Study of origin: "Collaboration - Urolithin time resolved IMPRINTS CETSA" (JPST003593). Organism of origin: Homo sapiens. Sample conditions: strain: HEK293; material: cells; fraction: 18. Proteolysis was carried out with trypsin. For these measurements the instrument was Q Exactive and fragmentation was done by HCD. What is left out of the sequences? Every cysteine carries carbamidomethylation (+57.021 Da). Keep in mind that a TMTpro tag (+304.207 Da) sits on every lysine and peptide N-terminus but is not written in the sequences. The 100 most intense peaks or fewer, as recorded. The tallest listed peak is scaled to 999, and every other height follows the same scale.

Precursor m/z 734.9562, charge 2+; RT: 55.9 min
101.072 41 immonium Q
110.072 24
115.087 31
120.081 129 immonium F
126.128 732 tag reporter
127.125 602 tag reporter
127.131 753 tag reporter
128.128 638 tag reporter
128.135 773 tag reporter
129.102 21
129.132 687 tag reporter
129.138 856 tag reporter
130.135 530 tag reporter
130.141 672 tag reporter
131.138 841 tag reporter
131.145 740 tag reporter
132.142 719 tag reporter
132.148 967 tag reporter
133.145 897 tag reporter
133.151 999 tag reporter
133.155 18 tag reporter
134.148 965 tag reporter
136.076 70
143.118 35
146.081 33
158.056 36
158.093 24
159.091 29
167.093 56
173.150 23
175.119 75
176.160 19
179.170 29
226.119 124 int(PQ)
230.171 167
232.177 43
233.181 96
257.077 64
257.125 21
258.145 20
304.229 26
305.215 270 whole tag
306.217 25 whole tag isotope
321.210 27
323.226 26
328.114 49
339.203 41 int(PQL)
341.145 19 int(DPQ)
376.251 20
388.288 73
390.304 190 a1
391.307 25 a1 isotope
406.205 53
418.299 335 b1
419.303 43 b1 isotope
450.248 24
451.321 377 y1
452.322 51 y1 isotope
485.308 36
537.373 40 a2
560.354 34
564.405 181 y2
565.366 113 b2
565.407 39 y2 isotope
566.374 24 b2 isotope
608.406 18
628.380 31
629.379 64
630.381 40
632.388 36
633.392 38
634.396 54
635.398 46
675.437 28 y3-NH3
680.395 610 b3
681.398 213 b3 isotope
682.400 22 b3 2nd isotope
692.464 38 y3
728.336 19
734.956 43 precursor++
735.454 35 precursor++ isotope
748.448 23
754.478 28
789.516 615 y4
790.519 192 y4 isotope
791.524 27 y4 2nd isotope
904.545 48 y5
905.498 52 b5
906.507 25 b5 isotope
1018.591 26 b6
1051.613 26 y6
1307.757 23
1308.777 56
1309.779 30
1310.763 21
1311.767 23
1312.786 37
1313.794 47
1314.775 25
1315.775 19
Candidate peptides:
1. LFDPQLK (near certain, 99%)
Calculated mass: 1467.8946 Da
Mass error: +2.2 ppm
Share of listed intensity explained: 89%
Bonds covered: 6 of 6
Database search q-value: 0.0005
Taxon: Homo sapiens
Measured neutral mass: 1467.898 Da